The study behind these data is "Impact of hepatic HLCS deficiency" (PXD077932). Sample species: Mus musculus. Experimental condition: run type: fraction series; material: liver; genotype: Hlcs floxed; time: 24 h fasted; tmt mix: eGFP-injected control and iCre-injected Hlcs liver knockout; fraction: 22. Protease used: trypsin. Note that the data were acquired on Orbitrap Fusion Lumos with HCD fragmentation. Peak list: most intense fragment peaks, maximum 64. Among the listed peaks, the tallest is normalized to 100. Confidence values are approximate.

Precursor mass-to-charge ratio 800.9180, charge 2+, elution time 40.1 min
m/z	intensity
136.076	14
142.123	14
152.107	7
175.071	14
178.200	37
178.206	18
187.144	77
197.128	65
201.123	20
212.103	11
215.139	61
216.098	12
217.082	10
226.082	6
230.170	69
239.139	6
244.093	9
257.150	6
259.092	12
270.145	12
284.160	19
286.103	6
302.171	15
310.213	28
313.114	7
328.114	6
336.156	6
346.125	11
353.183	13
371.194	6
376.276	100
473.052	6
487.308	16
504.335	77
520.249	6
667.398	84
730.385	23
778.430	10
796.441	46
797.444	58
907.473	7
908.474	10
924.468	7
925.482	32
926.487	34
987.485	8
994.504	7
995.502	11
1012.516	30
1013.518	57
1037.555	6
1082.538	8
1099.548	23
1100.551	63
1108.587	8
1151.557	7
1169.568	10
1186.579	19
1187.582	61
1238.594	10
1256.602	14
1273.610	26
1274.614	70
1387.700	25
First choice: ITLSSSSEEYQK(+229.16) (very high)
Modified residues: a TMT 6/10/11-plex tag on K12
Elemental formula: C66[13C]4H114N15[15N]O26
Explained intensity: 59%
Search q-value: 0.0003
Source protein: Protein mono-ADP-ribosyltransferase PARP12 (Parp12, Q8BZ20)
Organism: Mus musculus
Measured neutral mass: 1599.821 Da
Assignments: 136.076 (Imm-Y), 175.071 (int. SS), 187.144 (a2), 197.128 (b2-H2O), 201.123 (int. LS), 215.139 (b2), 217.082 (int. SE), 230.170 (cleaved tag), 259.092 (int. EE), 284.160 (int. TLS-H2O), 302.171 (int. TLS), 310.213 (b3-H2O), 328.114 (int. SEE-H2O), 346.125 (int. SEE), 376.276 (y1), 487.308 (y2-NH3), 504.335 (y2), 667.398 (y3), 778.430 (y4-H2O), 796.441 (y4), 907.473 (y5-H2O), 925.482 (y5), 926.487 (y5 M+1), 994.504 (y6-H2O), 1012.516 (y6), 1099.548 (y7), 1186.579 (y8), 1273.610 (y9)